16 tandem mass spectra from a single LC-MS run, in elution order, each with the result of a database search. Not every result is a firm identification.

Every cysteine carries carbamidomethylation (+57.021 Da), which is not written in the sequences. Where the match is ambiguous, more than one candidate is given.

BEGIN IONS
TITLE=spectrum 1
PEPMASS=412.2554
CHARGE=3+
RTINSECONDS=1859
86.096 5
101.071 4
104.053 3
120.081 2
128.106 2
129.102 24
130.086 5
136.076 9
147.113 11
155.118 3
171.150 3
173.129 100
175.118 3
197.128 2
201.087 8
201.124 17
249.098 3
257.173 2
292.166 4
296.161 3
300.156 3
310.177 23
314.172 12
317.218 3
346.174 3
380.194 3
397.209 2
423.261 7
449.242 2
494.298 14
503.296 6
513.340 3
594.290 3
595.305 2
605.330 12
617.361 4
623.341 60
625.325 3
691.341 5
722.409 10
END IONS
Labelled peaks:
mz,ion
129.102,y1-H2O+
147.113,y1+
86.096,imm L/I
130.086,y1-NH3+
249.098,b2-H2O+
513.340,y5+
317.218,y3+
380.194,b3+
257.173,y5++
Candidate: EHLITKPVLGK [toss-up, 55%]

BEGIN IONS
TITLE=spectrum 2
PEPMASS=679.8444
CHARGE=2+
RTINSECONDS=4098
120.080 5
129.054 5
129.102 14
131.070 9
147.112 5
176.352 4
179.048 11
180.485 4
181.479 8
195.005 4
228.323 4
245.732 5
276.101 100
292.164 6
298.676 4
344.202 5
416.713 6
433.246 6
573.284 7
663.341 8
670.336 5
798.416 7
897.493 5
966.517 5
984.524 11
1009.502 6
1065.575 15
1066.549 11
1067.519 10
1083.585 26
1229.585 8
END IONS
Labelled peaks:
mz,ion
276.101,y2+
1083.585,b10+
1065.575,b10-H2O+
984.524,b9+
1066.549,b10-NH3+
179.048,y1+
798.416,b7+
897.493,b8+
Candidate: KPVVDCVVSVPC [very likely, 90%]
Mods: only the fixed ones; Bond coverage: 5 of 11; Protein: Heat shock 70 kDa protein 4 (HSPA4, P34932); Residues the ladder does not order: K1-V7

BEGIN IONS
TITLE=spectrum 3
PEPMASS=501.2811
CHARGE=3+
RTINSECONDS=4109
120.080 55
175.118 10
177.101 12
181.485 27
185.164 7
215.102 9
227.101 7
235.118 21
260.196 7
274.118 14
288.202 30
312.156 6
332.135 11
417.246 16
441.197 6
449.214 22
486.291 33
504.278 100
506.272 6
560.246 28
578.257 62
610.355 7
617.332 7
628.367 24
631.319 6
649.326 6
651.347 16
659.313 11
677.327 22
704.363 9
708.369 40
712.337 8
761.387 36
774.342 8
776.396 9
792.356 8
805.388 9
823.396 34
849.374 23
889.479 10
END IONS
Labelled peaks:
mz,ion
761.387,y7+
486.291,y4+
628.367,b6+
704.363,y6+
260.196,y2+
617.332,y5+
610.355,b6-H2O+
Candidate: KVIASELGSMPELK [very likely, 90%]
Mods: none; Bond coverage: 6 of 13; Protein: Leucine--tRNA ligase, cytoplasmic (LARS1, Q9P2J5); Residues the ladder does not order: K1-E6, P11-E12, L13-K14

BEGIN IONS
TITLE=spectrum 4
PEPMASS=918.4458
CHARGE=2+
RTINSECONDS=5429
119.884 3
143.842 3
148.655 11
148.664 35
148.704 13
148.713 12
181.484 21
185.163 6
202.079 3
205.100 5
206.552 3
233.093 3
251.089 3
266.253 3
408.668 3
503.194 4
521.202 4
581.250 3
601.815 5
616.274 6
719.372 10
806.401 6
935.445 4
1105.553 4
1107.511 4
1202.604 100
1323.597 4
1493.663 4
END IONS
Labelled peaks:
mz,ion
1202.604,y11+
719.372,y6+
806.401,y7+
616.274,b6-H2O+
205.100,a2+
503.194,b5-H2O+
1105.553,y10+
521.202,b5+
935.445,y8+
233.093,b2+
Candidate: TMSNSIPGIESPFEQAK [very likely, 90%]
Mods: none; Bond coverage: 7 of 16; Protein: X-ray repair cross-complementing protein 5 (XRCC5, P13010); Residues the ladder does not order: T1-M2, S3-S5, G8-I9, P12-K17

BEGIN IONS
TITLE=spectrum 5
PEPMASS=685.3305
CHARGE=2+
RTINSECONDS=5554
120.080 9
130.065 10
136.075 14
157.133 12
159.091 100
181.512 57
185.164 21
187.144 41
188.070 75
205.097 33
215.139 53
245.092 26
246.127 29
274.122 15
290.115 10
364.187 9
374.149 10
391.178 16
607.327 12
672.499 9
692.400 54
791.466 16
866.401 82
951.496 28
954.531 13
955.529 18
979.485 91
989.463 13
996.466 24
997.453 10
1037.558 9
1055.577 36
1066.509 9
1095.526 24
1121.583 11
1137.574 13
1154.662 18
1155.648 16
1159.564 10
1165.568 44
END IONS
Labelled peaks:
mz,ion
159.091,imm W
979.485,b9+
866.401,b8+
1165.568,b10+
205.097,y1+
951.496,a9+
185.164,a2+
391.178,y2+
1137.574,a10+
607.327,b5+
Candidate: LVEQHGSDIWW [likely, 75%]

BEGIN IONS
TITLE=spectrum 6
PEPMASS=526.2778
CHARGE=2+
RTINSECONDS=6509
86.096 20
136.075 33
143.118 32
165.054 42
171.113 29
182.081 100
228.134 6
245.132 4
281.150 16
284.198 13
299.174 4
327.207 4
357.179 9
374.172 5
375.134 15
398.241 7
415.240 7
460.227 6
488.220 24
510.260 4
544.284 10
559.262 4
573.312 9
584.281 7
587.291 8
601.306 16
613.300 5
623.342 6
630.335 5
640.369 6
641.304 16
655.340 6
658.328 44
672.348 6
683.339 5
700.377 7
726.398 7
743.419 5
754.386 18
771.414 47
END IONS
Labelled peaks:
mz,ion
182.081,y1+
771.414,b7+
658.328,b6+
136.075,imm Y
143.118,a2+
171.113,b2+
488.220,LMEN internal
86.096,imm L/I
754.386,b7-NH3+
641.304,b6-NH3+
281.150,y2+
375.134,MEN internal
284.198,b3+
544.284,b5+
357.179,ENI internal
415.240,b4+
228.134,NI internal
743.419,a7+
630.335,a6+
327.207,NIV internal
245.132,LM internal
Candidate: AVLMENIVY [near certain, 99%]
Mods: none; Bond coverage: 7 of 8; Protein: Leucine--tRNA ligase, cytoplasmic (LARS1, Q9P2J5); Residues the ladder does not order: A1-V2

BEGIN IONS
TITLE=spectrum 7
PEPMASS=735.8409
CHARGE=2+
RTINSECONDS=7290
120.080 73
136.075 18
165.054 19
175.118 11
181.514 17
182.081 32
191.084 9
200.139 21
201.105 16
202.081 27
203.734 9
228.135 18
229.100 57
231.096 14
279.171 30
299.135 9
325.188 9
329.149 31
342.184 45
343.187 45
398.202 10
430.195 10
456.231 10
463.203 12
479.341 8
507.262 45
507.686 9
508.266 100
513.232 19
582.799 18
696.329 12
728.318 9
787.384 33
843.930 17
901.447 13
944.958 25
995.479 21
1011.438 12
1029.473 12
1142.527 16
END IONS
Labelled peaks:
mz,ion
120.080,imm F
182.081,y1+
329.149,y2+
202.081,b2+
513.232,PSNVD internal
136.075,imm Y
1142.527,b11+
1011.438,b10-H2O+
398.202,PSNV internal
430.195,b4+
728.318,b7+
299.135,PSN internal
Candidate: SNLDPSNVDSLFY [very likely, 90%]
Mods: none; Bond coverage: 5 of 12; Protein: Dolichyl-diphosphooligosaccharide--protein glycosyltransferase subunit 2 (RPN2, P04844); Residues the ladder does not order: S1-N2, L3-D4, P5-N7, V8-L11

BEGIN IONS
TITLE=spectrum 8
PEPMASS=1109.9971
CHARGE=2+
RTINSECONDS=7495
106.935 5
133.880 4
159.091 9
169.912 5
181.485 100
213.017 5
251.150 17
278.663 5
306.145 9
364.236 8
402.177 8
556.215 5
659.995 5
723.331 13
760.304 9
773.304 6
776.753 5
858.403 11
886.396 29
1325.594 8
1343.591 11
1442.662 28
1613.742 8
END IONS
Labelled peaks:
mz,ion
886.396,b7+
1442.662,b12+
251.150,b2+
723.331,b6+
858.403,a7+
1343.591,b11+
159.091,imm W
306.145,y2+
760.304,y6-NH3+
1325.594,b11-H2O+
402.177,y3-H2O+
364.236,b3+
Candidate: LHLDEDYPCSLVGNWNTW [very likely, 90%]
Mods: only the fixed ones; Bond coverage: 7 of 17; Protein: Protein NipSnap homolog 1 (NIPSNAP1, Q9BPW8); Residues the ladder does not order: L1-H2, D4-D6, P8-L11, G13-N16, T17-W18

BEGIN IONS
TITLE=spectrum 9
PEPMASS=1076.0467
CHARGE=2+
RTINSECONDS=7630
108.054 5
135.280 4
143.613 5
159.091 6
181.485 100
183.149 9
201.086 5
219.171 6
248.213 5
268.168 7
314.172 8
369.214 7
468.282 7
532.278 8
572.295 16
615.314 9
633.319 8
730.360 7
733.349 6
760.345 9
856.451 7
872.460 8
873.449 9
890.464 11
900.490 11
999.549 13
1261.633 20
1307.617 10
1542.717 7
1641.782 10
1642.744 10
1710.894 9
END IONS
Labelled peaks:
mz,ion
1261.633,y12+
572.295,y5+
890.464,b8+
314.172,b3+
872.460,b8-H2O+
532.278,PVTAY internal
369.214,PVTA internal
730.360,y7+
268.168,GPL internal
Candidate: LAELNSYVPVTAYTGPLVED [toss-up, 60%]

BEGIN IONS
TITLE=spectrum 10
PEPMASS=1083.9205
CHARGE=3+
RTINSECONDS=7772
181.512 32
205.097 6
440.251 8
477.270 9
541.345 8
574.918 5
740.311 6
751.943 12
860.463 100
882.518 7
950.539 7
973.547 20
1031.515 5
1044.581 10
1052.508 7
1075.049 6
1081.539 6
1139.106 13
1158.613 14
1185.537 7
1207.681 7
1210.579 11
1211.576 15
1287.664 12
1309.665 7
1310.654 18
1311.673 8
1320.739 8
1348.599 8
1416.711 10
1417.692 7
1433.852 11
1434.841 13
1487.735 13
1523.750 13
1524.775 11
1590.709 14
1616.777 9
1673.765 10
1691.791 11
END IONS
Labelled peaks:
mz,ion
860.463,y8+
973.547,y9+
1158.613,y11+
1487.735,y14+
1139.106,b23++
1287.664,y12+
751.943,b16-H2O++
1433.852,b15+
1416.711,y13+
1044.581,y10+
1616.777,y15+
1320.739,b14+
440.251,b9++
541.345,b5+
1207.681,b13+
950.539,b10+
205.097,GF internal
Candidate: LSALRPSGPALSGLLSLEAEENALPGFAEALR [very likely, 90%]
Mods: none; Bond coverage: 14 of 31; Protein: Phosphopantothenate--cysteine ligase (PPCS, Q9HAB8); Residues the ladder does not order: L1-R5, P6-P9, L11-G13, S16-L17, P25-R32

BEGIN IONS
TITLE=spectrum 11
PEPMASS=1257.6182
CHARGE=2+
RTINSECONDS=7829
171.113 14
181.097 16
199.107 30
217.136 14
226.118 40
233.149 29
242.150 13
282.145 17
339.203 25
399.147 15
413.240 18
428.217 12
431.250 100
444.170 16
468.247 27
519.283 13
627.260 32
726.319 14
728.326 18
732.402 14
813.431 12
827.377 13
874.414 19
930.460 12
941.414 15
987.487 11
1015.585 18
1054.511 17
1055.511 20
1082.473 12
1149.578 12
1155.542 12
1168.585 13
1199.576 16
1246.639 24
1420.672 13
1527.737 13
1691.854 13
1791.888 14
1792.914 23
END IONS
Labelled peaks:
mz,ion
431.250,y4+
627.260,PDADLD internal
233.149,y2+
874.414,y8+
413.240,y4-H2O+
444.170,QADE internal
1199.576,b11+
217.136,a2+
1527.737,b14+
1082.473,b10-H2O+
428.217,IQAD internal
987.487,y9+
Candidate: MIQTPDADLDVTNIIQADEPTTL [toss-up, 60%]

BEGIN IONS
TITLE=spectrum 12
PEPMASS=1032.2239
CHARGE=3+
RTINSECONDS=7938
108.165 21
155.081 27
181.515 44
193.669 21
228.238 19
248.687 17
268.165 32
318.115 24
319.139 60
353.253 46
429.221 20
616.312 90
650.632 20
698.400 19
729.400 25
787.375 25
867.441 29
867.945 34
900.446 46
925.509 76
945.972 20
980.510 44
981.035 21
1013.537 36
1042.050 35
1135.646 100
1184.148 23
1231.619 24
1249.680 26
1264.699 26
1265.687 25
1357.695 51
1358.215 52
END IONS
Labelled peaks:
mz,ion
1135.646,y10+
616.312,y5+
925.509,y8+
319.139,y2+
1357.695,y25++
900.446,b9+
980.510,b19++
1013.537,b10+
268.165,b3+
155.081,PG internal
1249.680,y23++
1264.699,y11+
729.400,y6+
1231.619,b12+
Candidate: LPGISETAMIFAGVDVTKEPIPVLPTVHY [very likely, 90%]
Mods: none; Bond coverage: 12 of 28; Protein: Succinate dehydrogenase [ubiquinone] flavoprotein subunit, mitochondrial (SDHA, P31040); Residues the ladder does not order: L1-G3, S5-E6, T7-M9, F11-A12, G13-K18, P20-I21, P22-V23, P25-V27, H28-Y29

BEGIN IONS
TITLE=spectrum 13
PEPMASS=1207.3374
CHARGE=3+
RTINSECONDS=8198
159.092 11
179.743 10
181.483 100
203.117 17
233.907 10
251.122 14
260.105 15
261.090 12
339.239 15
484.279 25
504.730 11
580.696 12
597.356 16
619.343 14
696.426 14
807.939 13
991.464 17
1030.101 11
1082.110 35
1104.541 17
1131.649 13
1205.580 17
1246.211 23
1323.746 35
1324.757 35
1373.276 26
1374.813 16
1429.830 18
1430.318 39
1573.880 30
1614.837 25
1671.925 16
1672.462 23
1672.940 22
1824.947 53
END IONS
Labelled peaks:
mz,ion
1824.947,y16+
1323.746,y24++
1082.110,y19++
1373.276,y25++
1614.837,y14+
484.279,PVSSL internal
1429.830,y26++
1104.541,y9+
991.464,y8+
1205.580,y10+
339.239,PIK internal
251.122,a2+
619.343,y5+
1131.649,y20++
Candidate: FMPVSSLIVGVDLVPIKPLPNVVTLQQ[Deamidated]DITTER [toss-up, 45%]; FMPVSSLIVGVDLVPIKPLPNVVTLQ[Deamidated]QDITTER [toss-up, 40%]
Protein: pre-rRNA 2'-O-ribose RNA methyltransferase FTSJ3 (FTSJ3, Q8IY81)

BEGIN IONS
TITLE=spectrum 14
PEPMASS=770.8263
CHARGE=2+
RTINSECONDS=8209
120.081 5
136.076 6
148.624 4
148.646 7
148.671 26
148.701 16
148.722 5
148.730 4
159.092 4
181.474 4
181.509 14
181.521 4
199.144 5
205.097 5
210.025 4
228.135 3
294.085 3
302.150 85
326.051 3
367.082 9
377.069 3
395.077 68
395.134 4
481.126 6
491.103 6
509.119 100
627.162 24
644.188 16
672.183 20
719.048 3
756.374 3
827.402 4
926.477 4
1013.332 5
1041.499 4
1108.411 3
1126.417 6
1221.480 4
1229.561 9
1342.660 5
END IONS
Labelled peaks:
mz,ion
302.150,y2+
1126.417,b10+
205.097,y1+
1013.332,b9+
120.081,imm F
159.092,imm W
1221.480,b11-H2O+
1108.411,b10-H2O+
Candidate: GMGESCFEDLLPW [very likely, 85%]
Mods: only the fixed ones; Bond coverage: 4 of 12; Protein: Stalled ribosome sensor GCN1 (GCN1, Q92616); Residues the ladder does not order: G1-D9

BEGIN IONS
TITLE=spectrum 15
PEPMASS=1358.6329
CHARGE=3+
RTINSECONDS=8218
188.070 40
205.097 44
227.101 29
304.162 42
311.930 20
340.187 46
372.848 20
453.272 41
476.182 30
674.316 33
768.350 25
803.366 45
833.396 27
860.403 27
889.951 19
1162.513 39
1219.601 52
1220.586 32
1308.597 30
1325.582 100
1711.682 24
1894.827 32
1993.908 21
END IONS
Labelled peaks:
mz,ion
1325.582,b11+
1219.601,y11+
340.187,PEL internal
205.097,y1+
304.162,y2+
453.272,PELL internal
1162.513,b10+
674.316,b6+
1894.827,y33++
476.182,SCLD internal
227.101,PE internal
860.403,b7+
Candidate: VVSCLDWSSQYPELLVASYNNNEDAPHEPDGVALVW [toss-up, 60%]

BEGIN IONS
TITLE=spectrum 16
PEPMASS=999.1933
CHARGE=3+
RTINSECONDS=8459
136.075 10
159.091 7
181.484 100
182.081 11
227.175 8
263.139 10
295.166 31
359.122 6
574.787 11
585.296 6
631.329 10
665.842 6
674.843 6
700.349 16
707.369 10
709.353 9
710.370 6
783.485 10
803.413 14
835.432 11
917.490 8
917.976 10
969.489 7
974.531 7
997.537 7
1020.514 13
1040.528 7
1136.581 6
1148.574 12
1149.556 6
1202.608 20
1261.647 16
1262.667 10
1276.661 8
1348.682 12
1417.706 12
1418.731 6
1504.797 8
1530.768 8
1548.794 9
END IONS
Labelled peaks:
mz,ion
295.166,y2+
1202.608,b22++
1261.647,b11+
803.413,b15++
1020.514,b9+
1417.706,b13-H2O+
1148.574,b10+
1348.682,b12+
835.432,b7+
574.787,b10++
182.081,y1+
136.075,imm Y
631.329,b11++
707.369,b6+
709.353,b13-H2O++
1548.794,b14+
1530.768,b14-H2O+
227.175,IL internal
359.122,DNE internal
674.843,b12++
665.842,b12-H2O++
Candidate: IVHELDQGQQLSSIGVELVDNELAILY [very likely, 90%]
Mods: none; Bond coverage: 11 of 26; Protein: Transcription elongation factor SPT6 (SUPT6H, Q7KZ85); Residues the ladder does not order: I1-D6, G8-Q9, S13-I14, V16-E22, L23-I25

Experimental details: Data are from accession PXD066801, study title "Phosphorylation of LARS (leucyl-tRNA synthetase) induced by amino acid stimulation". Sampled organism(s): Homo sapiens. The study asks which post-translational modifications leucyl-tRNA synthetase (LARS) acquires when cells are stimulated with amino acids, linked to its lysosomal, mTORC1-activating role. FLAG-tagged LARS expressed in HEK293T cells was affinity-purified after 24 h amino acid starvation or after 1 h amino acid restimulation, and the LARS gel band was analysed for phosphorylation. Sample details: strain: HEK293T; material: cells; genotype: overexpression of FLAG-tagged LARS; extract: anti-FLAG affinity purification, in-gel digest of LARS band. Proteolysis was carried out with trypsin. Spectrometer: Orbitrap Eclipse.